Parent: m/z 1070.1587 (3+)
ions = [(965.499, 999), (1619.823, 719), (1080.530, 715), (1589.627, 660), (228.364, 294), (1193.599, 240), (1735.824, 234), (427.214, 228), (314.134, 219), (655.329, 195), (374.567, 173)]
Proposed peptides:
* ARGDQC[+57.0215]DNC[+57.0215]GNLLDPTDLIDPYSVISGSR - 60%
Precursor neutral mass: 3207.454 Da
Peak identities:
314.134	int(DPT)
427.214	int(LDPT)
655.329	int(PTDLID)
965.499	y9
1080.530	y10
1193.599	y11
1589.627	b14
1619.823	y15

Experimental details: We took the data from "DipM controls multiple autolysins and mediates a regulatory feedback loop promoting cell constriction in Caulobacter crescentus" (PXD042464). Sample origin: Caulobacter vibrioides. Sample conditions: strain: NA1000 derivative; material: cells; extract: anti-FLAG co-immunoprecipitation after formaldehyde crosslinking. Protease: trypsin. Setup: Q Exactive Plus, HCD.